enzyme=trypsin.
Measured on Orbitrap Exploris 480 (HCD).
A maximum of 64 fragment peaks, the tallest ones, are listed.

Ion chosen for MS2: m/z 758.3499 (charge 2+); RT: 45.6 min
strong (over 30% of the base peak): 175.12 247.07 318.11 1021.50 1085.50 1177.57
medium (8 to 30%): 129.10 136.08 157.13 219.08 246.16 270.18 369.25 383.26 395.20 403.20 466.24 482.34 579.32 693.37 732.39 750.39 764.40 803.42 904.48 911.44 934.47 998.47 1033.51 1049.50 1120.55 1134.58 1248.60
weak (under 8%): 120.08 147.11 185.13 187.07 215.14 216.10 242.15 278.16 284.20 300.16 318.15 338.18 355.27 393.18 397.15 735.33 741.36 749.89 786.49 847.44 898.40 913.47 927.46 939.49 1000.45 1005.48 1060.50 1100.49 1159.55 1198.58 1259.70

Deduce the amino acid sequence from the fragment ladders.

In neutral form, the 2+ precursor at m/z 758.3499 has a mass of 1514.685 Da.

y ladder (C-terminus first), start = water + proton (19.018):
y1 175.12: +156.10 = R
y2 338.18: +163.06 = Y
y3 395.20: +57.02 = G
y4 466.24: +71.04 = A
y5 579.32: +113.08 = L/I
y6 693.37: +114.05 = N
y7 764.40: +71.03 = A
y8 911.44: +147.04 = M(+15.99)
y9 998.47: +87.03 = S
y10 1085.50: +87.03 = S
y11 1198.58: +113.08 = L/I
From the last y ion to the whole peptide (MH+): 317.11 = possibly M + W

b-ion ladder, read starting at the N-terminus, from a single proton (1.007):
b2 247.07: +246.06 = possibly D + M
b3 318.11: +71.04 = A

These singly charged ions give only part of the sequence: {246.06}ALSSM[Oxidation]ANLAGYR. I and L are not distinguished.

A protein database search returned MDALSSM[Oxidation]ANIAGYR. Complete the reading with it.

The gap of 246.06 is MD, calculated 246.067.
The whole peptide comes to 1514.686 Da, against 1514.685 measured.

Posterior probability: 0.99
Ions assigned:
b3 318.11
y1 175.12
y10 1085.50
b2 247.07
y10-CH4SO 1021.50
y7 764.40
y4 466.24
y9 998.47
y9-CH4SO 934.47
y6 693.37
y3 395.20
imm. Y 136.08
a2 219.08
y8 911.44
y5 579.32
AL-CO internal 157.13
AL internal 185.13
DA internal 187.07
DAL internal 300.16
y8-CH4SO 847.44
IAG internal 242.15
y11 1198.58
y2 338.18
Probable second peptide in the scan: LKDAQNTAAM[Oxidation]LTTYNEVDMK (3+), giving y1 147.11, y2 278.16, y3 393.18, y6 735.33, y7 898.40, b9 913.47, y9 1100.49